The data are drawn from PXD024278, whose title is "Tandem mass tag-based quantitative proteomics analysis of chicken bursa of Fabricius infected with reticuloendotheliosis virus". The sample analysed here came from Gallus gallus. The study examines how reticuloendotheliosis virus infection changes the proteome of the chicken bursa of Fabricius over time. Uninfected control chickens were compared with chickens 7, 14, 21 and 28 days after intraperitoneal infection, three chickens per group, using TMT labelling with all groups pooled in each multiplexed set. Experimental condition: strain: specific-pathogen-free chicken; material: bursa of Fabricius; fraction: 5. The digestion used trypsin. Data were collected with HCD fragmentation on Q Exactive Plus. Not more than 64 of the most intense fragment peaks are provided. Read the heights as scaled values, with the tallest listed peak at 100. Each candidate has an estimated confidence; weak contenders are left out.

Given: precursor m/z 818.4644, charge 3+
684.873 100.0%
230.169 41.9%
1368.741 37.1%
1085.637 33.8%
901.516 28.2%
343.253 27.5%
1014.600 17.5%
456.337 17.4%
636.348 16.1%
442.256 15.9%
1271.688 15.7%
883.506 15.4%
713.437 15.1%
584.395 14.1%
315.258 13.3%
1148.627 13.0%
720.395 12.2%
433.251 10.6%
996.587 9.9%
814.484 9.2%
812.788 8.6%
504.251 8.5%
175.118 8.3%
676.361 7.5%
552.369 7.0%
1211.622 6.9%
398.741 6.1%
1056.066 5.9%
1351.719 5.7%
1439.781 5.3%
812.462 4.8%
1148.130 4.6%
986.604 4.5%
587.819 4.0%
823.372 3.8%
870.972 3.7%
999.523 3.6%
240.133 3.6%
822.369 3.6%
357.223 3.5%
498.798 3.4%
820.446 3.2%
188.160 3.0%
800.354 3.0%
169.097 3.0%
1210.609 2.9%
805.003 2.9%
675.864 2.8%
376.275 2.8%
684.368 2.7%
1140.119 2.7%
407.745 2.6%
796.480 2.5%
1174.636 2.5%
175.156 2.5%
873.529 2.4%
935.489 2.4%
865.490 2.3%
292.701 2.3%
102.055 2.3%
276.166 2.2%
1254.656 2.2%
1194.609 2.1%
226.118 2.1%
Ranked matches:
  (tmt)-IIQETSLAPPK(tmt)PSENNTR, 99%
Modifications: a TMT 6/10/11-plex tag on the N-terminus and a TMT 6/10/11-plex tag on K11
Precursor mass error: +0.9 ppm
Matched intensity: 83%
Cleavages seen: 13 of 17
Observed mass: 2452.371 Da
Ion assignments:
684.873 100.0% = y10²⁺
230.169 41.9% = intact tag
1368.741 37.1% = y10
1085.637 33.8% = b8
901.516 28.2% = b6
343.253 27.5% = b1
1014.600 17.5% = b7
456.337 17.4% = b2
636.348 16.1% = y9²⁺
442.256 15.9% = unassigned
1271.688 15.7% = y9
883.506 15.4% = b6-H2O
713.437 15.1% = b4
584.395 14.1% = b3
315.258 13.3% = a1
1148.627 13.0% = unassigned
720.395 12.2% = y11²⁺
433.251 10.6% = unassigned
996.587 9.9% = b7-H2O
814.484 9.2% = b5
812.788 8.6% = parent-NH3³⁺
504.251 8.5% = y4
175.118 8.3% = y1
676.361 7.5% = y10-NH3²⁺
552.369 7.0% = internal PPK(tmt)
1211.622 6.9% = unassigned
398.741 6.1% = unassigned
1056.066 5.9% = y17²⁺
1351.719 5.7% = y10-NH3
1439.781 5.3% = y11
812.462 4.8% = parent-H2O³⁺
1148.130 4.6% = unassigned
986.604 4.5% = a7
587.819 4.0% = y8²⁺
823.372 3.8% = unassigned
870.972 3.7% = y14²⁺
999.523 3.6% = y16²⁺
240.133 3.6% = unassigned
822.369 3.6% = unassigned
357.223 3.5% = unassigned
498.798 3.4% = unassigned
820.446 3.2% = y13²⁺
188.160 3.0% = unassigned
800.354 3.0% = y7-NH3
169.097 3.0% = internal AP
1210.609 2.9% = unassigned
805.003 2.9% = unassigned
675.864 2.8% = y10-H2O²⁺
376.275 2.8% = unassigned
684.368 2.7% = unassigned
1140.119 2.7% = unassigned
407.745 2.6% = unassigned
796.480 2.5% = b5-H2O
1174.636 2.5% = y8
175.156 2.5% = unassigned
873.529 2.4% = unassigned
935.489 2.4% = y15²⁺
865.490 2.3% = internal PPK(tmt)PSE
292.701 2.3% = unassigned
102.055 2.3% = immonium E
276.166 2.2% = y2
1254.656 2.2% = y9-NH3
1194.609 2.1% = unassigned
226.118 2.1% = unassigned